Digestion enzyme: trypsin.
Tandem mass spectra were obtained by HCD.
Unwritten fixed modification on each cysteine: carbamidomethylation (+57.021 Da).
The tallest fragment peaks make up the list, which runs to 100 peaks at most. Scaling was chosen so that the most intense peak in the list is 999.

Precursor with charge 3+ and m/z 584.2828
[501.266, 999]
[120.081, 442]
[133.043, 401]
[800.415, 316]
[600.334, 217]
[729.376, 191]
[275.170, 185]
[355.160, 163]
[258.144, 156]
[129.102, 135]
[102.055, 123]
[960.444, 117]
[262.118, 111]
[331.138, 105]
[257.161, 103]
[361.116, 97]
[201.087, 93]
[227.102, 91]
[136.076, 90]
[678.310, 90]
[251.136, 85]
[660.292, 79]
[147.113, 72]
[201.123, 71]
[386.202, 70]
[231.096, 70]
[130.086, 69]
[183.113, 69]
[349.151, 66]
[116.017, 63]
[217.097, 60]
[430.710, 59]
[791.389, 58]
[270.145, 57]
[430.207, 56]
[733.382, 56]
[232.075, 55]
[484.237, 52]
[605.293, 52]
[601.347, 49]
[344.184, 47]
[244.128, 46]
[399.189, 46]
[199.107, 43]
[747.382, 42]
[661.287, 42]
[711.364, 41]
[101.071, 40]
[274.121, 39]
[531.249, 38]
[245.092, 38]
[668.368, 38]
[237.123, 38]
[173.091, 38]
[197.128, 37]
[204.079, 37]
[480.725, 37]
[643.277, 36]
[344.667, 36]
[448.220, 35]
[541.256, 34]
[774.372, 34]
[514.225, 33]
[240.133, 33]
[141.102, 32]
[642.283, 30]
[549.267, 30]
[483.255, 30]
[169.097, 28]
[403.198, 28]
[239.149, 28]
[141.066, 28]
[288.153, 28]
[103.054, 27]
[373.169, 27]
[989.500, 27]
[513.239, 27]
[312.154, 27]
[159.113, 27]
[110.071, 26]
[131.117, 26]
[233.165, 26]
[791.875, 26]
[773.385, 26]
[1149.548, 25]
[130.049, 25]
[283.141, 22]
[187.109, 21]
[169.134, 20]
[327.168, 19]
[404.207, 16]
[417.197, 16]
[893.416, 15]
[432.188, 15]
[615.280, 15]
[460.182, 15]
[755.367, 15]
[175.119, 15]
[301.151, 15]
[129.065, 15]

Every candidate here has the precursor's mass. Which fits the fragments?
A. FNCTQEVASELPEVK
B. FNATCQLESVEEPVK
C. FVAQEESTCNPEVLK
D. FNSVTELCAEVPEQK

FNSVTELCAEVPEQK, listed as D.

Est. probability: 99%
Fragment matches: 501.266 [y4+] | 120.081 [Imm-F] | 133.043 [Imm-C(cam)] | 800.415 [y7+] | 600.334 [y5+] | 729.376 [y6+] | 275.170 [y2+] | 355.160 [int(PEQ)] | 258.144 [y2-NH3+] | 129.102 [y1-H2O+] | 102.055 [Imm-E] | 960.444 [y8+] | 262.118 [b2+] | 331.138 [b3-H2O+] | 257.161 [y2-H2O+] | 361.116 [int(CAE)] | 201.087 [int(AE)] | 227.102 [int(PE)] | 678.310 [b6+] | 251.136 [y4++] | 660.292 [b6-H2O+] | 147.113 [y1+] | 201.123 [int(VT)] | 386.202 [y3-H2O+] | 231.096 [int(TE)] | 130.086 [y1-NH3+] | 183.113 [int(VT-H2O)] | 349.151 [b3+] | 791.389 [b7+] | 270.145 [int(SVT-H2O)] | 430.207 [b4-H2O+] | 232.075 [int(CA)] | 484.237 [y4-NH3+] | 344.184 [int(TEL)] | 199.107 [int(PE-CO)] | 661.287 [b6-NH3+] | 711.364 [y6-H2O+] | 101.071 [Imm-Q] | 274.121 [int(LC)] | 531.249 [b5-H2O+] | 245.092 [b2-NH3+] | 173.091 [int(AE-CO)] | 197.128 [int(VP)] | 204.079 [int(CA-CO)] | 480.725 [y8++] | 448.220 [b4+] | 774.372 [b7-NH3+] | 549.267 [b5+] | 483.255 [y4-H2O+] | 169.097 [int(SV-H2O)] | 288.153 [int(SVT)] | 159.113 [int(SV-CO)] | 773.385 [b7-H2O+] | 283.141 [int(NSV-H2O)] | 187.109 [int(SV)] | 169.134 [int(VP-CO)] | 417.197 [int(SVTE)] | 460.182 [int(CAEV)] | 301.151 [int(NSV)]